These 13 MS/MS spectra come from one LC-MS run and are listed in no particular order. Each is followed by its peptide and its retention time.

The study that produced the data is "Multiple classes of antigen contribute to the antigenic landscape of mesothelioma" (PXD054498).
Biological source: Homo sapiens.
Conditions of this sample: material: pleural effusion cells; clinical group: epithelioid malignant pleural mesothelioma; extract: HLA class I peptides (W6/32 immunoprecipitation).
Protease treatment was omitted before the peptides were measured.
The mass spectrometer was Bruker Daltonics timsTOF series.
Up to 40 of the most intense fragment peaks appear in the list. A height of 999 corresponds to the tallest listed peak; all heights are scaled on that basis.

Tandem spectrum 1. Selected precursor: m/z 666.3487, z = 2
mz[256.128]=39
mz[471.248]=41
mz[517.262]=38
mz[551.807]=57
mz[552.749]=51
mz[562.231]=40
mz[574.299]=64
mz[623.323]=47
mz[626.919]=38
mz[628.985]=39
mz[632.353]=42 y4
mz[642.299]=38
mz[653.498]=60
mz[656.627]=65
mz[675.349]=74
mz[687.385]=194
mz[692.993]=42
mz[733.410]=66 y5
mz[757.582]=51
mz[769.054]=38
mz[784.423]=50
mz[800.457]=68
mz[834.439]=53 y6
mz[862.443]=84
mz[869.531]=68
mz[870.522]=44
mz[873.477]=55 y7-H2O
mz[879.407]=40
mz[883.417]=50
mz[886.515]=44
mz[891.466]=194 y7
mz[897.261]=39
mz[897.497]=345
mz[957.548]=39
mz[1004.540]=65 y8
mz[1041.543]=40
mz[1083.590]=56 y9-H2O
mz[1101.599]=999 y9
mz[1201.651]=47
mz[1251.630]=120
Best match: TEPLGTTKWLW
Certainty: firm
Elution time: 48.1 minutes

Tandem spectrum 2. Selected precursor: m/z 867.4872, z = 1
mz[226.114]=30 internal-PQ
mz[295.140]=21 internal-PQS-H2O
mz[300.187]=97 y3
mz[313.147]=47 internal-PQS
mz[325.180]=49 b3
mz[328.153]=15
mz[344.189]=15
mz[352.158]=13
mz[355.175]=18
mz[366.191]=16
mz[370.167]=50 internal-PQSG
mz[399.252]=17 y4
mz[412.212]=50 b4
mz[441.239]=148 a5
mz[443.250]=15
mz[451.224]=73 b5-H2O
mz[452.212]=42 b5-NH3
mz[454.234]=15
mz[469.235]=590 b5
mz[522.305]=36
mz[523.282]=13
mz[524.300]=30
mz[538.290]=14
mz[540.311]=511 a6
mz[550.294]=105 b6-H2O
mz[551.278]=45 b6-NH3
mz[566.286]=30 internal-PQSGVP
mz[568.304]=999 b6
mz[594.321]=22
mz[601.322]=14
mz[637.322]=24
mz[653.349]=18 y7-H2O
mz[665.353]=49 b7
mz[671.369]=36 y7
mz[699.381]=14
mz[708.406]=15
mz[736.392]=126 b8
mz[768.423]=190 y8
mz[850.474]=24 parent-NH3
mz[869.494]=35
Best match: VPQSGVPAL
Certainty: good
Runners-up: VPGAGSVPAI (speculative)
More than one sequence is compatible with the scan.
Elution time: 27.1 minutes

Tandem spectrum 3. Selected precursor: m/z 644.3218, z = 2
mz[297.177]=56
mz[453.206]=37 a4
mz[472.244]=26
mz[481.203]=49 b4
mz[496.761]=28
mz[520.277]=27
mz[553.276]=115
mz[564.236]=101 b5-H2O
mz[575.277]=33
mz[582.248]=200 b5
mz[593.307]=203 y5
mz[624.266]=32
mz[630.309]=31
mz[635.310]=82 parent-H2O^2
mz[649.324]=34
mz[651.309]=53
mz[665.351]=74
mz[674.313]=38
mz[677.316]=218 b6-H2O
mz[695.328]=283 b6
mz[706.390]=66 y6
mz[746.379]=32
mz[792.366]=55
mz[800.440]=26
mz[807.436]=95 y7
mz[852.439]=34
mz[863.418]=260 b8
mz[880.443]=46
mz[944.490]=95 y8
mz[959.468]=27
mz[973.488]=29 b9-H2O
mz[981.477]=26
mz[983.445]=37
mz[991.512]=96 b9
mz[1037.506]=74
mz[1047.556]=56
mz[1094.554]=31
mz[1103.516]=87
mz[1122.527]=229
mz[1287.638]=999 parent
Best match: DEVHTIPAKMF
Certainty: firm
Elution time: 28.2 minutes

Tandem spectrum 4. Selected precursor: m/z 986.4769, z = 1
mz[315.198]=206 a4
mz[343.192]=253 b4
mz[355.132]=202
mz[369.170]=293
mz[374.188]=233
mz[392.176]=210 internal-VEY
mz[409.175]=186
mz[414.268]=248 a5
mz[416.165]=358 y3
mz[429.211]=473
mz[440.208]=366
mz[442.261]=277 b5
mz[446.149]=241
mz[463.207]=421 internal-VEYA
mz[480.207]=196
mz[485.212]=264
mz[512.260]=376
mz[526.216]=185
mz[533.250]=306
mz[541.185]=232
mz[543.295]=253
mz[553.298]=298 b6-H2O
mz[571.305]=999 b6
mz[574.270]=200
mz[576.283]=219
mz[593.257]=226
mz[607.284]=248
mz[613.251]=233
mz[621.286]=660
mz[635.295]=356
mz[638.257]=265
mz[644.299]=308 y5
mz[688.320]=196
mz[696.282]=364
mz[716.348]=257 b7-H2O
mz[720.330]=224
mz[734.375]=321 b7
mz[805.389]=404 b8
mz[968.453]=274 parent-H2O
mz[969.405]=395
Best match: ASAIVEYAY
Certainty: firm
Elution time: 28.7 minutes

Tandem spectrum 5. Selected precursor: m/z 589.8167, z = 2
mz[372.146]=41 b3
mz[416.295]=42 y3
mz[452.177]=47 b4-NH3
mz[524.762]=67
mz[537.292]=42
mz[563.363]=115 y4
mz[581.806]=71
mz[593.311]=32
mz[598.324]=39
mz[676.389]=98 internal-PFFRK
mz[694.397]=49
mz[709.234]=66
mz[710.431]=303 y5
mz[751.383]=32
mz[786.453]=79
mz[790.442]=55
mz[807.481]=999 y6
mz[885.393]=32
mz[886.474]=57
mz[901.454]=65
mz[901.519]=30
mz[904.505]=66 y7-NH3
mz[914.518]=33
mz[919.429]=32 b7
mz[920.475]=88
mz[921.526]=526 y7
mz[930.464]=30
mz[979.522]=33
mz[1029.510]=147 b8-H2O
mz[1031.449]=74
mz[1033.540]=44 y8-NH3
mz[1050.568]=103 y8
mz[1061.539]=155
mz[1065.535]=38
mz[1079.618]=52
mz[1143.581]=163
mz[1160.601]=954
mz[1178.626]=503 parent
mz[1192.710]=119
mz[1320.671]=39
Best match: QENPFFRKL
Certainty: firm
Elution time: 27.1 minutes

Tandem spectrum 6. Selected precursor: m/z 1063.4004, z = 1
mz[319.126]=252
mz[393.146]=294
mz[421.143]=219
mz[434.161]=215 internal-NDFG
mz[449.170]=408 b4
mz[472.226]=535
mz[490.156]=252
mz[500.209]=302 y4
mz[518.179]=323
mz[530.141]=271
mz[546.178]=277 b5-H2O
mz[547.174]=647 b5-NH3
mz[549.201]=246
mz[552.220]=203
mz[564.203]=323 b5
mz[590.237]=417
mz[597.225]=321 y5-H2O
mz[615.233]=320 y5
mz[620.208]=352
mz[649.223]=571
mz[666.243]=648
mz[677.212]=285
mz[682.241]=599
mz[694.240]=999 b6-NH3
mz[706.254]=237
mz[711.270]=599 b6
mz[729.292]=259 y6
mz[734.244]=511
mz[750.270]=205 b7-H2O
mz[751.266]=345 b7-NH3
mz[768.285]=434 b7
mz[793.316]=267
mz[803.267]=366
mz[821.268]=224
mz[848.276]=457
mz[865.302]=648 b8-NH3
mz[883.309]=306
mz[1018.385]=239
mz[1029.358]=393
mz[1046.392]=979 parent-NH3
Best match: GNYNDFGNY
Certainty: firm
Elution time: 21.6 minutes

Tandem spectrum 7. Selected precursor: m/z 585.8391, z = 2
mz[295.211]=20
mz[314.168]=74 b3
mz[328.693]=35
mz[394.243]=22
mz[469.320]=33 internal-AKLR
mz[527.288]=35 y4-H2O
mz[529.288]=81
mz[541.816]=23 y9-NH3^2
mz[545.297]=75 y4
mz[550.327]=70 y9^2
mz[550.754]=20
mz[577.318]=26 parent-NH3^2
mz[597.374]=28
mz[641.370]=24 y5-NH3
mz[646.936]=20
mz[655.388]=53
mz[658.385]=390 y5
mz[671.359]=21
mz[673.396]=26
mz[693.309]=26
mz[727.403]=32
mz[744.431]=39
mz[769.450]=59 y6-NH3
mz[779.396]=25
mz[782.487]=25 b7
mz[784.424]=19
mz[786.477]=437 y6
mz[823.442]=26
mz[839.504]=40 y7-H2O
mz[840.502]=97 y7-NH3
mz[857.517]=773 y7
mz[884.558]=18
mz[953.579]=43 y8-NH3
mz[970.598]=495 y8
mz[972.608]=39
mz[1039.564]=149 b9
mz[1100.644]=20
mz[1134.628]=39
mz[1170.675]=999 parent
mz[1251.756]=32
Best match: AELAKLRQEL
Certainty: firm
Elution time: 22.8 minutes

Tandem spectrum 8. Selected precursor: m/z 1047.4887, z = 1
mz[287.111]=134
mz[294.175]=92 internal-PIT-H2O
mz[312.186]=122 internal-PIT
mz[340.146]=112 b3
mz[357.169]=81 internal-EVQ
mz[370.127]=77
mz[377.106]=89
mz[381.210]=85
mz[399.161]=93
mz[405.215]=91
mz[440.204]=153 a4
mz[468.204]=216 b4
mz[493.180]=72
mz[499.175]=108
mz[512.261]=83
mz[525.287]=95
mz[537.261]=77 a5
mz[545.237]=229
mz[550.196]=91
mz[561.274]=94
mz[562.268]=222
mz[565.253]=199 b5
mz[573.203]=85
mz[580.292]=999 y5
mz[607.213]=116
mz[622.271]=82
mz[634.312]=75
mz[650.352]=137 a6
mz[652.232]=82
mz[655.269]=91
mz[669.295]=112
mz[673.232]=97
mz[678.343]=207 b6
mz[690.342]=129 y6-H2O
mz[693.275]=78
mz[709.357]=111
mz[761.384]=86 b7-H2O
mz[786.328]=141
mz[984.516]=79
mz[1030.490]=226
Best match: [Gln->pyro-Glu]-QEVQPITSY
Certainty: firm
Elution time: 33.5 minutes

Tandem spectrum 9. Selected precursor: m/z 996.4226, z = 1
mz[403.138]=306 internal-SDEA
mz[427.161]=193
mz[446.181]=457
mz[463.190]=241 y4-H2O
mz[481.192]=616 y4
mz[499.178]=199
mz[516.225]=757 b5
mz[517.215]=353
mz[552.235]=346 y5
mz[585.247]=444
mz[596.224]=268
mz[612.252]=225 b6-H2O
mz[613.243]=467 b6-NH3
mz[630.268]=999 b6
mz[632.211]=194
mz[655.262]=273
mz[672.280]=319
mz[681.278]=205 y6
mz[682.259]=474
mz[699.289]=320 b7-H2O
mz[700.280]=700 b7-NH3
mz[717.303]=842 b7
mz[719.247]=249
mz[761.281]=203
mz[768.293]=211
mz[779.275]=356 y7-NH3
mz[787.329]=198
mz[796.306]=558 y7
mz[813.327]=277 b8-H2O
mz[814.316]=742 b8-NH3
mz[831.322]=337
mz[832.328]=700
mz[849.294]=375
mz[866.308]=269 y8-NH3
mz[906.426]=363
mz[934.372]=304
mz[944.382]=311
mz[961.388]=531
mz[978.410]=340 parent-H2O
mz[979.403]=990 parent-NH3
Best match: ISDEANSNF
Certainty: firm
Elution time: 14.7 minutes

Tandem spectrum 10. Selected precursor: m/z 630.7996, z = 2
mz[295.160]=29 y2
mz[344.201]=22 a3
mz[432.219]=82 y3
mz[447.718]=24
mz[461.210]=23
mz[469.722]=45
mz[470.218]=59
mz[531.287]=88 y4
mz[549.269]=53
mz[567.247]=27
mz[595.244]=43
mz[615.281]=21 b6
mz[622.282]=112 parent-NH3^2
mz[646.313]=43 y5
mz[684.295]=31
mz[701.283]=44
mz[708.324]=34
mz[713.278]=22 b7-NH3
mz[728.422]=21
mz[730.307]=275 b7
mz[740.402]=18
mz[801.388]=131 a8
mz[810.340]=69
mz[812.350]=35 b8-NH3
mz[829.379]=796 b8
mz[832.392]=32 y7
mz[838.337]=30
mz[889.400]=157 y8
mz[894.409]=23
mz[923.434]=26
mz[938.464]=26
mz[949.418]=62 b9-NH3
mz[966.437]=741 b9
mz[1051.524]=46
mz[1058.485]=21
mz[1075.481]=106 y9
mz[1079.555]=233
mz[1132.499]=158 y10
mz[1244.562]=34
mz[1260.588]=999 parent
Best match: KGWGGEDVHLY
Certainty: firm
Elution time: 23.8 minutes

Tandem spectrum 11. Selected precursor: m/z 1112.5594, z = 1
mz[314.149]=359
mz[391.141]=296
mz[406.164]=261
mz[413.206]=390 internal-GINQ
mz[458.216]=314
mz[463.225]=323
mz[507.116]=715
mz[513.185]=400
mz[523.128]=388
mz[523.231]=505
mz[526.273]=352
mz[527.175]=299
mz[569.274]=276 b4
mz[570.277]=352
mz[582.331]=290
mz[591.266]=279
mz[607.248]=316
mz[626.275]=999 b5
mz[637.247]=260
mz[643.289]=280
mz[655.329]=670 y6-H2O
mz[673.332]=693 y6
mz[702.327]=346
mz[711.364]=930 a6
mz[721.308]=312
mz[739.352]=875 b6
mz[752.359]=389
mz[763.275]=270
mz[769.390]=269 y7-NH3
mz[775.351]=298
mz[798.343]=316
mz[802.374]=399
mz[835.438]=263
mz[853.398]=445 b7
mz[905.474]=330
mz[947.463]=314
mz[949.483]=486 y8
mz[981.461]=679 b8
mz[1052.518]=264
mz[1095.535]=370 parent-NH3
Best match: YYIEGINQL
Certainty: firm
Elution time: 42.0 minutes

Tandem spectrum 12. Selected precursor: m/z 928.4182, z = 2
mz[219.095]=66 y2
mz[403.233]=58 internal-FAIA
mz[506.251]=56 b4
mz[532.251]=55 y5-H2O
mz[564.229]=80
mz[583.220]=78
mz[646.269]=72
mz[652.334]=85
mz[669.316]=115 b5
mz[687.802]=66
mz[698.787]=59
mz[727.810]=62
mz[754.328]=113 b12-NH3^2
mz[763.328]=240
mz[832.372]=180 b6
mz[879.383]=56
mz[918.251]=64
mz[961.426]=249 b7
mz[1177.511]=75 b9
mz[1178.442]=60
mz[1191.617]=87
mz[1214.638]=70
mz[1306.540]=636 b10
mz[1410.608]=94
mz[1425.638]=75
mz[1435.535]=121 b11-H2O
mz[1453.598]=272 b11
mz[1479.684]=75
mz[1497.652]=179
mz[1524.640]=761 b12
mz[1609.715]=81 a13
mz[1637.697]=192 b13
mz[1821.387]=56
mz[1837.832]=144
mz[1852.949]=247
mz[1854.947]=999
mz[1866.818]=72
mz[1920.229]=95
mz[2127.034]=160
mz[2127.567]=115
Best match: KVYDYYETDEFAIAE
Certainty: firm
Elution time: 36.3 minutes

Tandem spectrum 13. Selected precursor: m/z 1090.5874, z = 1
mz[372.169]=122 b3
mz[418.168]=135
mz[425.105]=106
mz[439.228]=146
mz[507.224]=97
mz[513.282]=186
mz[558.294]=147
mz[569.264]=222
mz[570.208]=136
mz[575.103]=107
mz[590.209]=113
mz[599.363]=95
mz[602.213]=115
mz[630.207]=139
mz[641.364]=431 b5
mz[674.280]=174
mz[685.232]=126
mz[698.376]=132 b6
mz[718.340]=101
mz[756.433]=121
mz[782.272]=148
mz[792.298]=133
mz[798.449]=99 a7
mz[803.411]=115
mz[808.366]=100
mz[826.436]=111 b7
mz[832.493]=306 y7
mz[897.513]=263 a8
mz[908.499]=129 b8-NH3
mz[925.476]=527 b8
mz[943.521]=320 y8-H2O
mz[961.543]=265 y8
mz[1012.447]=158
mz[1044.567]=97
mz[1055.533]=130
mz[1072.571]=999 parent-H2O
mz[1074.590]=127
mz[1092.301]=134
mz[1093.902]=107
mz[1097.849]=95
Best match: EEIIRGQVF
Certainty: firm
Elution time: 27.6 minutes